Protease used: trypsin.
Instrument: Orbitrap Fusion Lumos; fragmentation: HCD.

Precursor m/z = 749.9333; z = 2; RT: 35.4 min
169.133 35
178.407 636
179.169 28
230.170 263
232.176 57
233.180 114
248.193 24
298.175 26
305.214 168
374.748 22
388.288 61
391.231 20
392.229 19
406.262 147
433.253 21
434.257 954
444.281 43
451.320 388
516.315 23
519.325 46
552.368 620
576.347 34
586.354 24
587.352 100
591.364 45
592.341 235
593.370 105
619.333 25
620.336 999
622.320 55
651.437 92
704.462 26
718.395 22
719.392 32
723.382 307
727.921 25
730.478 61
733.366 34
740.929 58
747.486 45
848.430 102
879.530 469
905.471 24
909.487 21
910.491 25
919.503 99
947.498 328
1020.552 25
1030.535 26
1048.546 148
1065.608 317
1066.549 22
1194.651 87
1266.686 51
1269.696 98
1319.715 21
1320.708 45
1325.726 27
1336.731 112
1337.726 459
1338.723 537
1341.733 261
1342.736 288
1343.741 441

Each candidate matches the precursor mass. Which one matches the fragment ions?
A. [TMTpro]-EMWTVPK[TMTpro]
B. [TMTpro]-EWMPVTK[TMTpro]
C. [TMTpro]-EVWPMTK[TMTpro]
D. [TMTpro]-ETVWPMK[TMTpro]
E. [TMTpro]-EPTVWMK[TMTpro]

B - [TMTpro]-EWMPVTK[TMTpro]. Matches (b and y ions) = 5 for A, 11 for B, 7 for C, 5 for D and 4 for E.

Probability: 0.99
Labelled peaks: internal PVT (298.175), whole tag (305.214), y(4)^2 (374.748), a(1) (406.262), b(1) (434.257), y(1) (451.320), y(2) (552.368), a(2) (592.341), b(2) (620.336), y(3) (651.437), a(3) (723.382), y(4)-18 (730.478), b(3)-18 (733.366), parent-18^2 (740.929), b(4) (848.430), y(5) (879.530), a(5) (919.503), b(5) (947.498), a(6) (1020.552), b(6)-18 (1030.535), b(6) (1048.546), y(6) (1065.608)